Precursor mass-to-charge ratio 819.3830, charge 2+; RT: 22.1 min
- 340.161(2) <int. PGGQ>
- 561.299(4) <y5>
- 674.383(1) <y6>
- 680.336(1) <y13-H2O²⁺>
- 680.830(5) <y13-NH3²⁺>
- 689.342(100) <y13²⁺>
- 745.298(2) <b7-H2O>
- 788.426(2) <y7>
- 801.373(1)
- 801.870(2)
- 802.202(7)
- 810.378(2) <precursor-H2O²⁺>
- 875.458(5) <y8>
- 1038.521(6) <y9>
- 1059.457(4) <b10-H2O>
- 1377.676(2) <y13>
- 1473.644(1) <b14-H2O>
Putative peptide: EMPGGQYSNLSQQAK
Confidence: 90%
PTMs: none; Theoretical neutral mass: 1636.7515 Da; Explained intensity: 93%; Bonds covered: 6 of 14; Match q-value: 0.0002; From protein: Pyruvate carboxylase (pycA, A0A0H3JRU9); Location: 833-847; Species: Staphylococcus aureus; Termini: one end was not made by the enzyme; Residues the ladder does not order: E1-M2, P3-Q6, S11-K15

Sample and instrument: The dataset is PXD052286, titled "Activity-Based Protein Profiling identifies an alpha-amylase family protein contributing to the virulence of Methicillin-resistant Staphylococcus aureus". organism=Staphylococcus aureus. Conditions of this sample: strain: USA300 JE2; material: cells; medium: tryptic soy agar with 100 mM MgCl2; time: 24 h growth; extract: streptavidin enrichment of probe-labelled proteins. Peptides were generated by digestion with trypsin. The mass spectrometer used was LTQ Orbitrap, with CID as the fragmentation method.